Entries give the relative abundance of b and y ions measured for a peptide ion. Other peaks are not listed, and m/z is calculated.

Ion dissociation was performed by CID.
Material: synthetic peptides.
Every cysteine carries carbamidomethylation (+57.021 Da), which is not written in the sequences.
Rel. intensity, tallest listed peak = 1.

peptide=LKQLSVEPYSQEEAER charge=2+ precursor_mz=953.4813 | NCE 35
304.162: 0.01 y2+
370.245: 0.04 b3+
375.199: 0.02 y3+
448.266: 0.01 b8++
483.329: 0.05 b4+
504.241: 0.03 y4+
506.223: 0.01 y8++
554.749: 0.02 y9++
570.361: 0.03 b5+
573.314: 0.01 b10++
619.270: 0.01 y10++
633.284: 0.03 y5+
637.343: 0.01 b11++
668.804: 0.01 y11++
669.429: 0.15 b6+
712.320: 0.01 y12++
761.342: 0.03 y6+
766.386: 0.01 b13++
798.472: 0.25 b7+
832.892: 0.07 y14++
848.374: 0.08 y7+
866.425: 0.01 b15++
895.525: 0.01 b8+
896.939: 0.07 y15++
1011.438: 0.03 y8+
1058.588: 0.03 b9+
1108.491: 1.00 y9+
1145.620: 0.01 b10+
1237.533: 0.58 y10+
1273.679: 0.02 b11+
1336.602: 0.19 y11+
1402.721: 0.02 b12+
1423.634: 0.27 y12+
1531.764: 0.02 b13+
1536.718: 0.13 y13+
1602.801: 0.01 b14+
1664.776: 0.04 y14+
1731.844: 0.02 b15+

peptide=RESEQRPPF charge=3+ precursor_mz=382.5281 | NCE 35
166.086: 0.20 y1+
187.095: 0.02 b3++
251.616: 0.21 b4++
258.650: 0.01 y4++
263.139: 0.04 y2+
286.151: 0.15 b2+
315.646: 0.24 b5++
322.679: 0.35 y5++
360.192: 0.51 y3+
387.201: 0.01 y6++
393.696: 1.00 b6++
430.717: 0.01 y7++
442.223: 0.41 b7++
495.238: 0.01 y8++
502.226: 0.27 b4+
516.293: 0.29 y4+
630.284: 0.01 b5+
644.352: 0.20 y5+
773.394: 0.01 y6+

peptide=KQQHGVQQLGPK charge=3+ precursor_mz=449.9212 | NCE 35
129.084: 0.06 b2++
147.113: 0.02 y1+
151.097: 0.01 y3++
193.113: 0.01 b3++
244.166: 0.10 y2+
257.161: 0.04 b2+
261.643: 0.14 b4++
271.668: 0.01 y5++
290.154: 0.17 b5++
301.187: 0.17 y3+
335.698: 0.15 y6++
339.688: 0.40 b6++
385.219: 0.07 b3+
385.232: 0.07 y7++
403.717: 0.14 b7++
413.743: 0.31 y8++
414.271: 0.31 y4+
467.746: 0.09 b8++
482.272: 0.12 y9++
522.278: 0.33 b4+
524.288: 0.14 b9++
542.330: 0.20 y5+
546.301: 0.07 y10++
552.799: 0.17 b10++
579.300: 0.06 b5+
601.325: 1.00 b11++
610.331: 0.21 y11++
670.388: 0.81 y6+
678.368: 0.04 b6+
769.457: 0.10 y7+
806.427: 0.01 b7+
826.478: 0.25 y8+
934.485: 0.01 b8+
963.537: 0.02 y9+
1047.569: 0.01 b9+
1104.591: 0.01 b10+

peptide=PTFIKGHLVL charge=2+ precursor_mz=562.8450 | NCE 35
199.108: 0.03 b2+
231.170: 0.03 y2+
294.181: 0.01 b5++
344.254: 0.01 y3+
346.176: 0.03 b3+
390.261: 0.01 y7++
391.221: 0.01 b7++
447.763: 0.13 b8++
459.260: 0.04 b4+
463.795: 0.03 y8++
481.313: 0.01 y4+
497.298: 1.00 b9++
514.319: 0.05 y9++
538.335: 0.04 y5+
587.355: 0.02 b5+
644.377: 0.01 b6+
666.430: 0.06 y6+
779.514: 0.03 y7+
781.436: 0.04 b7+
894.520: 0.08 b8+
926.582: 0.09 y8+
993.588: 0.01 b9+
1027.630: 0.01 y9+

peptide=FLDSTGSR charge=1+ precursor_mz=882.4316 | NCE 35
261.160: 0.01 b2+
262.151: 0.01 y2+
319.172: 0.01 y3+
376.187: 0.03 b3+
420.220: 0.03 y4+
463.219: 0.03 b4+
507.252: 1.00 y5+
564.266: 0.01 b5+
621.288: 0.01 b6+
622.279: 0.06 y6+
708.320: 0.01 b7+
735.363: 0.01 y7+

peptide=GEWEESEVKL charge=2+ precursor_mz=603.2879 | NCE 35
187.071: 0.04 b2+
260.197: 0.43 y2+
288.174: 0.01 y5++
359.265: 0.08 y3+
373.151: 0.09 b3+
417.216: 0.01 y7++
488.308: 0.08 y4+
502.193: 0.19 b4+
510.256: 0.60 y8++
537.741: 0.39 b9++
575.340: 0.18 y5+
631.236: 0.17 b5+
704.383: 0.14 y6+
718.268: 0.12 b6+
833.425: 0.24 y7+
847.310: 0.11 b7+
946.379: 1.00 b8+
1019.504: 0.15 y8+
1074.474: 0.24 b9+

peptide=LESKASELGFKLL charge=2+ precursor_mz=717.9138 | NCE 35
243.134: 0.04 b2+
245.186: 0.04 y2+
330.166: 0.02 b3+
345.731: 0.01 y6++
373.190: 0.08 b7++
373.281: 0.08 y3+
429.732: 0.01 b8++
458.243: 0.03 b9++
458.261: 0.03 b4+
489.287: 0.01 y9++
520.349: 0.03 y4+
529.298: 0.07 b5+
531.777: 0.17 b10++
553.334: 0.02 y10++
577.371: 0.11 y5+
595.824: 0.11 b11++
596.850: 0.63 y11++
616.330: 0.08 b6+
652.366: 1.00 b12++
661.372: 0.10 y12++
690.455: 0.14 y6+
745.373: 0.09 b7+
819.497: 0.04 y7+
858.457: 0.14 b8+
906.529: 0.13 y8+
915.478: 0.07 b9+
977.567: 0.18 y9+
1062.547: 0.38 b10+
1105.662: 0.02 y10+
1190.642: 0.16 b11+
1192.694: 0.09 y11+
1303.726: 0.01 b12+
1321.736: 0.01 y12+

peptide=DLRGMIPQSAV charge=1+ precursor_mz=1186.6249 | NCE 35
385.219: 0.01 b3+
404.214: 0.01 y4+
442.241: 0.01 b4+
501.267: 0.07 y5+
573.281: 0.02 b5+
614.351: 0.01 y6+
686.365: 0.03 b6+
745.391: 0.01 y7+
783.418: 0.01 b7+
802.413: 0.01 y8+
911.477: 0.02 b8+
958.514: 0.03 y9+
998.509: 0.02 b9+
1069.546: 0.04 b10+
1071.598: 1.00 y10+

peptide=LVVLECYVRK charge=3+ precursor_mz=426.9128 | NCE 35
147.113: 0.01 y1+
152.111: 0.01 y2++
201.645: 0.01 y3++
213.160: 1.00 b2+
303.214: 0.01 y2+
312.228: 0.11 b3+
363.192: 0.05 y5++
402.282: 0.01 y3+
427.713: 0.01 y6++
554.355: 0.01 b5+
565.346: 0.02 y4+
566.813: 0.01 b9++
583.324: 0.42 y9++
714.385: 0.01 b6+
725.376: 0.01 y5+
854.419: 0.01 y6+
877.449: 0.01 b7+
967.503: 0.01 y7+

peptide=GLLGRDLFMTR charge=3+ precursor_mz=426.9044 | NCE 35
138.587: 0.01 y2++
171.113: 0.13 b2+
175.119: 0.01 y1+
204.107: 0.01 y3++
249.163: 0.01 b5++
276.167: 0.04 y2+
277.641: 0.07 y4++
284.197: 0.06 b3+
306.677: 0.01 b6++
334.183: 0.01 y5++
341.218: 0.01 b4+
363.219: 0.14 b7++
391.697: 0.01 y6++
407.207: 0.17 y3+
436.753: 0.12 b8++
469.747: 0.01 y7++
497.319: 0.01 b5+
498.258: 0.41 y8++
502.273: 0.04 b9++
552.797: 0.01 b10++
554.800: 1.00 y9++
611.342: 0.01 y10++
612.346: 0.03 b6+
667.360: 0.01 y5+
725.430: 0.05 b7+
782.387: 0.01 y6+
872.499: 0.01 b8+
938.488: 0.01 y7+
1003.539: 0.01 b9+

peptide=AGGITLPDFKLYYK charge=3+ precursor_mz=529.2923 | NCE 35
186.087: 0.03 b3+
299.171: 0.10 b4+
310.176: 0.01 y2+
357.713: 0.01 y5++
400.219: 0.03 b5+
431.247: 0.11 y6++
473.239: 0.03 y3+
513.303: 0.03 b6+
537.287: 0.11 y8++
586.324: 0.01 y4+
593.829: 0.15 y9++
610.356: 0.01 b7+
644.353: 1.00 y10++
700.895: 0.05 y11++
714.419: 0.01 y5+
720.382: 0.01 b13++
725.383: 0.02 b8+
729.406: 0.29 y12++
757.916: 0.15 y13++
861.487: 0.01 y6+
872.451: 0.01 b9+
976.514: 0.01 y7+
1000.546: 0.01 b10+
1073.567: 0.01 y8+
1186.651: 0.01 y9+

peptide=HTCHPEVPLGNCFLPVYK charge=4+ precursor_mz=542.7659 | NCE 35
179.406: 0.01 b4+++
200.076: 0.01 b3++
205.126: 0.01 y3++
239.114: 0.01 b2+
253.652: 0.04 y4++
254.771: 0.01 b6+++
310.176: 0.06 y2+
310.194: 0.06 y5++
317.132: 0.01 b5++
320.145: 0.01 b8+++
357.840: 0.01 b9+++
376.847: 0.03 b10+++
381.653: 0.01 b6++
383.729: 0.06 y6++
399.145: 0.01 b3+
409.245: 0.02 y3+
414.861: 0.32 b11+++
431.187: 0.05 b7++
463.744: 0.14 y7++
468.205: 1.00 b12+++
479.714: 0.06 b8++
506.297: 0.46 y4+
517.227: 0.06 b13+++
520.765: 0.07 y8++
536.203: 0.07 b4+
536.256: 0.07 b9++
549.276: 0.03 y9++
554.922: 0.05 b14+++
564.766: 0.10 b10++
587.273: 0.03 b15+++
590.640: 0.01 y15+++
605.818: 0.01 y10++
619.381: 0.44 y5+
620.296: 0.22 b16+++
621.788: 0.20 b11++
633.256: 0.01 b5+
654.344: 0.01 y11++
677.666: 0.01 y17+++
701.803: 0.26 b12++
703.879: 0.01 y12++
762.299: 0.01 b6+
766.450: 0.71 y6+
768.400: 0.10 y13++
775.337: 0.14 b13++
816.926: 0.01 y14++
831.879: 0.06 b14++
861.367: 0.02 b7+
885.456: 0.01 y15++
926.480: 0.03 y7+
929.940: 0.01 b16++
958.420: 0.01 b8+
1011.472: 0.01 b17++
1040.523: 0.01 y8+
1071.504: 0.01 b9+
1097.545: 0.01 y9+
1128.526: 0.01 b10+
1210.629: 0.01 y10+
1242.568: 0.01 b11+